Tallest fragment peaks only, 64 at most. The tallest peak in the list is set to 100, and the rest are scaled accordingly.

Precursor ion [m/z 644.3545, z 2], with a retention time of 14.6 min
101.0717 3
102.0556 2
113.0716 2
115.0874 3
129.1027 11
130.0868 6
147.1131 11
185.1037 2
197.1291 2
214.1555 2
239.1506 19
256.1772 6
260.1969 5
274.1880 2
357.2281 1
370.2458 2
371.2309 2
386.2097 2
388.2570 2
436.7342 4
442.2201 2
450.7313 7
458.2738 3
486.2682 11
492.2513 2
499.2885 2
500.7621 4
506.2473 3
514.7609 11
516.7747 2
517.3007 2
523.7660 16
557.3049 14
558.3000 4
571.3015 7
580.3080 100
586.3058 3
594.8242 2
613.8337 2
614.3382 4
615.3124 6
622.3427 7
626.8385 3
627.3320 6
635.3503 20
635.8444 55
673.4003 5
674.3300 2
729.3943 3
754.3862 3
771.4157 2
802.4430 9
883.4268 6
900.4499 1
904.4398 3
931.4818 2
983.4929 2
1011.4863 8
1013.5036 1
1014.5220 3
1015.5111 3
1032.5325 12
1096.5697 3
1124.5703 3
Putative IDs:
- VRTEEREQIK - fair
- VRTQ[Deamidated]EREQIK - speculative
Different peptides fit this precursor.
Observed mass: 1286.694 Da
Peak labels (top candidate): 101.0717: imm. Q; 102.0556: imm. E; 129.1027: y1-18; 130.0868: y1-17; 147.1131: y1; 239.1506: b2-17; 256.1772: b2; 260.1969: y2; 357.2281: b3; 370.2458: y3-18; 371.2309: y3-17; 386.2097: b6^2+; 388.2570: y3; 442.2201: b7-17^2+; 450.7313: b7^2+; 458.2738: a4; 486.2682: b4; 499.2885: y4-18; 506.2473: b8-17^2+; 514.7609: b8^2+; 516.7747: y8^2+; 517.3007: y4; 571.3015: b9^2+; 586.3058: y9-17^2+; 594.8242: y9^2+; 615.3124: b5; 635.3503: prec-18^2+; 635.8444: prec-17^2+; 673.4003: y5; 754.3862: b6-17; 771.4157: b6; 802.4430: y6; 883.4268: b7-17; 900.4499: b7; 931.4818: y7; 1011.4863: b8-17; 1014.5220: y8-18; 1015.5111: y8-17; 1032.5325: y8; 1124.5703: b9-17

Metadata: The material is from Homo sapiens. Sample details: material: lung tissue; clinical group: lung squamous cell carcinoma tumor; method: label-free LC-MS/MS, Q Exactive, basic reversed-phase fractionation; fraction: bRPLC fraction 03. Protease for the digest: trypsin. Dissociation method: HCD.